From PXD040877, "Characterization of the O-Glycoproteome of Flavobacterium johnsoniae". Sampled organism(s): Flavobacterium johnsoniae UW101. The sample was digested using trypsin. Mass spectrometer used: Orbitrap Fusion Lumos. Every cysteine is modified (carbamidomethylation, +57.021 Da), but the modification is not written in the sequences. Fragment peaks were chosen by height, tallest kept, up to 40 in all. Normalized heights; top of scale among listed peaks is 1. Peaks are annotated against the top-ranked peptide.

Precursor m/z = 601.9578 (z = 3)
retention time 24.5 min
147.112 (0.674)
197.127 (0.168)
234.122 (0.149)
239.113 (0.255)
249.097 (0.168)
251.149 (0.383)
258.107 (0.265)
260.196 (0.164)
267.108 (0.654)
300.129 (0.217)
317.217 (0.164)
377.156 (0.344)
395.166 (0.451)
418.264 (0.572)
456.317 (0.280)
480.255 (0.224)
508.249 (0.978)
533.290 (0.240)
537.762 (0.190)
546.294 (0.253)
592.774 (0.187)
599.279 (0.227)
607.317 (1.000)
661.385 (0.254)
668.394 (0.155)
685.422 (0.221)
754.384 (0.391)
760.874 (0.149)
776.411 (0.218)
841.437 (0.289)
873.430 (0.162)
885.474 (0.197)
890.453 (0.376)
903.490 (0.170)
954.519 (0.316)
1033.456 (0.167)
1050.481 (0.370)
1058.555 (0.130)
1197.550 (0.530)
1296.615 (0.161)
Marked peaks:
147.112  y1+
260.196  y2+
317.217  y3+
418.264  y4+
533.290  y5+
661.385  y6+
776.411  y7+
890.453  y8+
1050.481  y9+
1197.550  y10+
599.279  y10++
1296.615  y11+
267.108  b2+
395.166  b3+
508.249  b4+
607.317  b5+
754.384  b6+
873.430  y8-NH3+
1033.456  y9-NH3+
760.874  y13-NH3++
249.097  b2-H2O+
377.156  b3-H2O+
239.113  a2+
480.255  a4+
258.107  EQ internal
Top hit: HEQIVFCNDKDTGLK
Estimated probability: 0.99
PTMs: only the fixed ones | Formula: C77H122N22O26S | Monoisotopic mass: 1802.8621 Da | Precursor mass error: -5.8 ppm | Explained intensity: 73% | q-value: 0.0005 | Taxon: Flavobacterium johnsoniae | Cleavage: one end was not made by the enzyme